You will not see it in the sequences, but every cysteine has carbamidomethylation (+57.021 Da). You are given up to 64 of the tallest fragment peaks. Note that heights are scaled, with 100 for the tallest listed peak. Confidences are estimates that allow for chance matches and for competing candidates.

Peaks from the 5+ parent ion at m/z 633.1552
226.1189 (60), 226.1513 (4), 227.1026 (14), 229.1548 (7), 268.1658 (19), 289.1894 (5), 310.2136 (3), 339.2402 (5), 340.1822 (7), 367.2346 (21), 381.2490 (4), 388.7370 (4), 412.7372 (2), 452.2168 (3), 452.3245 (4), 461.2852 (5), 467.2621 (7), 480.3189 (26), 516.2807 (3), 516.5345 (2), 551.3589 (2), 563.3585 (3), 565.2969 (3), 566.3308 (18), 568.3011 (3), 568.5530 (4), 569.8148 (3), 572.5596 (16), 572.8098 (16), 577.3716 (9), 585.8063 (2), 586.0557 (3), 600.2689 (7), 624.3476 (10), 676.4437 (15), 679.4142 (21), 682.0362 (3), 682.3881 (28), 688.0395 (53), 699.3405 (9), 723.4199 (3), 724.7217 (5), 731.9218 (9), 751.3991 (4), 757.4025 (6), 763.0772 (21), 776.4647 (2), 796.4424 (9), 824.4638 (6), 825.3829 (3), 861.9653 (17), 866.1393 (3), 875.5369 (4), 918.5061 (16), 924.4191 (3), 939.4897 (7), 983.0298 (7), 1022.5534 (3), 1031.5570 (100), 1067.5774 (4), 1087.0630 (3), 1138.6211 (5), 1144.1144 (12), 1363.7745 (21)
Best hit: AQPAVVLPVPQPEIMEVPKAKDTVYTKGR (very strong, 99%)
Error: +2.5 ppm; Intensity explained: 81%; Bond coverage: 19 of 28; Protein match: Beta-casein (CSN2, P05814); Precursor neutral mass: 3160.740 Da; Order taken from the database: A1-V5, P10-Q11, P18-K19, T26-R29
Ion assignments: 1031.5570 = y18^2, 226.1189 = int. QP, 688.0395 = y18^3, 682.3881 = y12^2, 480.3189 = int. PAVVL, 763.0772 = y20^3, 679.4142 = b7, 367.2346 = int. PAVV, 1363.7745 = y12, 268.1658 = int. PAV, 566.3308 = b6, 861.9653 = y15^2, 918.5061 = y16^2, 227.1026 = int. PE, 1144.1144 = y20^2, 624.3476 = y5, 577.3716 = int. PAVVLP, 731.9218 = y13^2, 796.4424 = y14^2, 699.3405 = int. PEIMEV, 983.0298 = y17^2, 600.2689 = int. PEIME, 467.2621 = b5, 939.4897 = y8, 824.4638 = y7, 1138.6211 = y10, 461.2852 = y4, 875.5369 = b9, 1067.5774 = y9, 1087.0630 = y19-NH3^2, 866.1393 = y23^3, 565.2969 = int. PQPEI, 723.4199 = y6, 1022.5534 = y18-H2O^2, 310.2136 = int. VLP, 452.2168 = int. PQPE, 569.8148 = y10^2, 412.7372 = y7^2, 776.4647 = b8

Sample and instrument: The specimen is from Homo sapiens. Conditions of this sample: material: breast milk. MS/MS fragmentation: HCD.